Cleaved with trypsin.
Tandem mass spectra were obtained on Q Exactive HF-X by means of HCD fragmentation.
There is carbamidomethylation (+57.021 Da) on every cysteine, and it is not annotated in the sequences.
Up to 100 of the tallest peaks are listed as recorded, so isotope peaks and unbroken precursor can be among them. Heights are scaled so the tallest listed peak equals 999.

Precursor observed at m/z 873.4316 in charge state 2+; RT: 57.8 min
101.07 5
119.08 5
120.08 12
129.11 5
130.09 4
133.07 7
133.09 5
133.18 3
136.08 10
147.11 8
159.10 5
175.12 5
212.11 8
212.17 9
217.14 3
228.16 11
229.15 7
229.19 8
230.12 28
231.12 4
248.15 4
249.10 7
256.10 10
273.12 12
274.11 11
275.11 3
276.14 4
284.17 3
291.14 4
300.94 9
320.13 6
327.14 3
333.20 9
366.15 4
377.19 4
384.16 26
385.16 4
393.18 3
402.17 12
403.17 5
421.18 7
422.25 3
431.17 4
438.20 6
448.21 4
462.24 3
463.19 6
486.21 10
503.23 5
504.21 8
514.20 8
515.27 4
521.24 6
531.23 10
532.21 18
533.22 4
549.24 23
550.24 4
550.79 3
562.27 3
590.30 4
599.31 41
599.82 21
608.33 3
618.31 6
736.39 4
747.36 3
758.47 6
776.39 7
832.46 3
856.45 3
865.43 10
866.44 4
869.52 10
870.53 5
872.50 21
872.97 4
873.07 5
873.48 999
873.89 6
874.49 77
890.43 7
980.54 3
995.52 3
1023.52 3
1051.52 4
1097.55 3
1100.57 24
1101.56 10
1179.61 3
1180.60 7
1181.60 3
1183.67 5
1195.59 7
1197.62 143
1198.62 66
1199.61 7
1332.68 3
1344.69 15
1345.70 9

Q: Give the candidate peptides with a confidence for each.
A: GDTQFPPLNWQEWK (99%)

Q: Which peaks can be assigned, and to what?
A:
147.11,y1
333.20,y2
462.24,y3
590.30,y4
776.39,y5
890.43,y6
1100.57,y8
550.79,y8²⁺
1197.62,y9
599.31,y9²⁺
1344.69,y10
274.11,b3
402.17,b4
549.24,b5
129.11,y1-H2O
130.09,y1-NH3
1179.61,y9-H2O
1180.60,y9-NH3
256.10,b3-H2O
384.16,b4-H2O
531.23,b5-H2O
532.21,b5-NH3
521.24,a5
212.11,int(TQ-H2O)
230.12,int(TQ)
377.19,int(TQF)
736.39,int(PPLNWQ)
101.07,immonium Q
120.08,immonium F
159.10,immonium W
231.12,int(TQ) M+1
275.11,b3 M+1
385.16,b4-H2O M+1
533.22,b5-NH3 M+1
550.24,b5 M+1
599.82,y9²⁺ M+1
1181.60,y9-NH3 M+1
1198.62,y9 M+1
1345.70,y10 M+1

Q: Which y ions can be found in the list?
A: y1, y2, y3, y4, y5, y6, y8, y9 and y10.